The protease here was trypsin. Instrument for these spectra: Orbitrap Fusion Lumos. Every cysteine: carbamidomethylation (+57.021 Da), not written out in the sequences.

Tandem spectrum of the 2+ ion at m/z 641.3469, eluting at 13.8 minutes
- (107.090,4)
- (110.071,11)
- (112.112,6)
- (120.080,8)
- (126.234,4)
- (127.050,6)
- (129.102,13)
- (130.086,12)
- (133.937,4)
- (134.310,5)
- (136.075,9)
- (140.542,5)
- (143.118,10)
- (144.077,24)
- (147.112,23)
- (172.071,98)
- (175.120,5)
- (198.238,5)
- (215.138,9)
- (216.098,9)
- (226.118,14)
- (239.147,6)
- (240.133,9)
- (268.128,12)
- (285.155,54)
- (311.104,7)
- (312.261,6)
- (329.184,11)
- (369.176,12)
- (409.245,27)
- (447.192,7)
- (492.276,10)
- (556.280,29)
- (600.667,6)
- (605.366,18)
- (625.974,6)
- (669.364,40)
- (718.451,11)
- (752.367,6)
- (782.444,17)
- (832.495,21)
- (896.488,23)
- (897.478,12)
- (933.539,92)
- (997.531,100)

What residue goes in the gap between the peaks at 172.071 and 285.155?
gap=113.084; residue=leucine or isoleucine (L/I); residue mass=113.084

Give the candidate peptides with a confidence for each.
NGITNLLM[Oxidation]YVK (prob. 99%)

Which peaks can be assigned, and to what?
147.112 → y(1)
409.245 → y(3)
556.280 → y(4)
669.364 → y(5)
782.444 → y(6)
896.488 → y(7)
997.531 → y(8)
172.071 → b(2)
285.155 → b(3)
129.102 → y(1)-H2O
130.086 → y(1)-NH3
605.366 → y(5)-CH4SO
718.451 → y(6)-CH4SO
832.495 → y(7)-CH4SO
933.539 → y(8)-CH4SO
268.128 → b(3)-NH3
369.176 → b(4)-NH3
144.077 → a(2)
215.138 → int IT
216.098 → int TN
311.104 → int M[Oxidation]Y
329.184 → int ITN
136.075 → immonium Y

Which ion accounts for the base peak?
The ion y(8) gives the peak at m/z 997.531; it corresponds to the last 8 residues (TNLLMYVK), charge 1+.

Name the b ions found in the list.
b2 and b3.

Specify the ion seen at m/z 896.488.
For m/z 896.488, the assignment is y(7): the last 7 residues (NLLMYVK), charge 1+.